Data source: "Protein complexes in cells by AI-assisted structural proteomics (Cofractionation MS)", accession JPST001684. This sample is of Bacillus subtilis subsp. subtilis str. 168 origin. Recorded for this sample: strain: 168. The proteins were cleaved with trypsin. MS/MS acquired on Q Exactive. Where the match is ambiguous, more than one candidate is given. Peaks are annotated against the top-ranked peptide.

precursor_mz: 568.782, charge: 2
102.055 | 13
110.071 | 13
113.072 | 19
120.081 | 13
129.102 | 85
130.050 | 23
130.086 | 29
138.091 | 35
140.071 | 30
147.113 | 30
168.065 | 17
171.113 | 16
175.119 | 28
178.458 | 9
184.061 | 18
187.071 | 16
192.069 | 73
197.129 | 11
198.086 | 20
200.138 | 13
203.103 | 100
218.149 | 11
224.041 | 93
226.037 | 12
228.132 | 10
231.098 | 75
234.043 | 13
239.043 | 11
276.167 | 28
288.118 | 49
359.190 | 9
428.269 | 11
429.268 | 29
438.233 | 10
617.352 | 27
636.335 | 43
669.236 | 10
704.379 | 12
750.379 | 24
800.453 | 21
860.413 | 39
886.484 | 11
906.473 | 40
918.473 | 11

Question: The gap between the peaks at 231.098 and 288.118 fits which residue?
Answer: It works out to 57.020, which fits glycine (G) (residue mass 57.021).

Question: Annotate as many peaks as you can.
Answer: y1+ +K = 147.11, y4+ +GSF = 438.23, y6+ +PT = 636.34, y7+ +N = 750.38, y9+ +GV = 906.47, b2+ +TE = 231.10, b3+ +G = 288.12, y1-H2O+ = 129.10, y1-NH3+ = 130.09, a2+ = 203.10, imm(E) = 102.06, imm(F) = 120.08

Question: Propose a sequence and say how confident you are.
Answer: TEGVNPTGSFK - very high, 99%

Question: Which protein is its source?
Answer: Threonine synthase (thrC, P04990), residues 49 to 59.

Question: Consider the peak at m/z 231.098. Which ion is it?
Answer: It is b2+ at m/z 231.098: the first 2 residues (TE), charge 1+.

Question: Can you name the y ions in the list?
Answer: y1, y4, y6, y7 and y9.